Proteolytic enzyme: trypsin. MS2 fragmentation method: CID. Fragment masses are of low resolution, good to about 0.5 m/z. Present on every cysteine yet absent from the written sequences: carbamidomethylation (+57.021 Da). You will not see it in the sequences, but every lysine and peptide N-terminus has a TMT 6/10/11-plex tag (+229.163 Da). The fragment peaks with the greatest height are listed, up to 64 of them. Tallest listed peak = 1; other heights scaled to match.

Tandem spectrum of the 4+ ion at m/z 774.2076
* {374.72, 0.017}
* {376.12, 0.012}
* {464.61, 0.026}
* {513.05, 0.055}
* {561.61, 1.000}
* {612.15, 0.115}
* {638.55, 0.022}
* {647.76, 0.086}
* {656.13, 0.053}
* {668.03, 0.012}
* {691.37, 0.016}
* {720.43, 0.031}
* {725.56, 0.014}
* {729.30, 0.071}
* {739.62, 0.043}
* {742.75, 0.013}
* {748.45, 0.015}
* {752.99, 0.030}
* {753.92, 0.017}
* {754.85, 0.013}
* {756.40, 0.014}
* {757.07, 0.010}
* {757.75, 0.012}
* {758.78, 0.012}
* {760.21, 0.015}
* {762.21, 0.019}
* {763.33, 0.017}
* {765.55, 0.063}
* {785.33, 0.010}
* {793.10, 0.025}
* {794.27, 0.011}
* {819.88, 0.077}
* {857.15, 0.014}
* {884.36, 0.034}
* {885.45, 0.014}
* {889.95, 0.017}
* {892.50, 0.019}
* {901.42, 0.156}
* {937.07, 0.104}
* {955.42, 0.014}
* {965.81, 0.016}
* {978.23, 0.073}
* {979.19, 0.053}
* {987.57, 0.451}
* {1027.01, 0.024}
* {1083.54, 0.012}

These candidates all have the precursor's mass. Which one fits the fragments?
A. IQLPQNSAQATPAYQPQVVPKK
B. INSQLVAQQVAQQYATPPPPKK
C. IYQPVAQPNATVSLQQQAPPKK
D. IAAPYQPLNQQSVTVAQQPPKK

Candidate B. Matched b and y ions stand at 4 for A, 15 for B, 6 for C and 4 for D.

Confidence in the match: very strong
Fragment matches: [(561.61, "y(6)(2+)"), (901.42, "b(14)(2+)"), (612.15, "y(7)(2+)"), (647.76, "y(8)(2+)"), (978.23, "b(16)-18(2+)"), (729.30, "y(9)(2+)"), (513.05, "y(5)(2+)"), (464.61, "y(4)(2+)"), (793.10, "y(10)(2+)")]